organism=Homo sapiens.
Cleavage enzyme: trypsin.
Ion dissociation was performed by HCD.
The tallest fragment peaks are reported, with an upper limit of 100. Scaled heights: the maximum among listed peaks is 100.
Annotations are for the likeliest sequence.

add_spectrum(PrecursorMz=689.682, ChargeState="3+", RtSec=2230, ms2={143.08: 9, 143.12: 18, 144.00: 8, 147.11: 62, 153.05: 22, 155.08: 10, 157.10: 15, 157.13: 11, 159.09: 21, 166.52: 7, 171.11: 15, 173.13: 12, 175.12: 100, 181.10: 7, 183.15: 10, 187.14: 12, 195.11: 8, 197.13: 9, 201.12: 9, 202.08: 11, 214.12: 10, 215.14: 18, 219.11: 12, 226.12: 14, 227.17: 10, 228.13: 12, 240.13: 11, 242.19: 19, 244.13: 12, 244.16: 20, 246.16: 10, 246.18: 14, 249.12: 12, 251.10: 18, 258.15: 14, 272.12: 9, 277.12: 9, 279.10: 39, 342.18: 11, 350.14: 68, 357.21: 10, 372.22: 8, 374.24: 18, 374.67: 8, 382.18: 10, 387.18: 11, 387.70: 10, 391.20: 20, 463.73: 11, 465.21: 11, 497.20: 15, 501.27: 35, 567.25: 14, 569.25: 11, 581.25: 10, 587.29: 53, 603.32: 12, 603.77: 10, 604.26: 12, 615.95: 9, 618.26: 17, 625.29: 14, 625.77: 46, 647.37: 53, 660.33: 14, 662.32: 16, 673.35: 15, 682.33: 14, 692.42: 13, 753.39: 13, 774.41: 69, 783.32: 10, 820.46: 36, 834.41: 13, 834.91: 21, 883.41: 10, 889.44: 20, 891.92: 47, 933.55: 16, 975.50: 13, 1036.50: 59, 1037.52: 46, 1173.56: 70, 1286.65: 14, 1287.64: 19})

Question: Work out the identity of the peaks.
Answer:
1173.56 y10
774.41 y7
350.14 internal-DYA
147.11 y1
1036.50 y9
587.29 y10^2
891.92 y15^2
834.91 y14^2+i
391.20 b6^2
889.44 y8
374.24 y4
497.20 internal-DYAF
157.10 b1
1286.65 y11
246.18 y2
834.41 y14^2
228.13 internal-GAV
883.41 y15-NH3^2
387.70 y7^2
382.18 internal-YAF
357.21 y4-NH3
372.22 a3

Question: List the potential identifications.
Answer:
1. (+43.01)-LKDYAFIHFDERDGAVK | 0.99

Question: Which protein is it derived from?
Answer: Heterogeneous nuclear ribonucleoprotein Q (SYNCRIP, O60506), residues 370 to 386.

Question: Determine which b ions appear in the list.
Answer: b1 and b6.

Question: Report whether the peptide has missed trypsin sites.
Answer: Yes; the enzyme missed 2, after K2 and R12.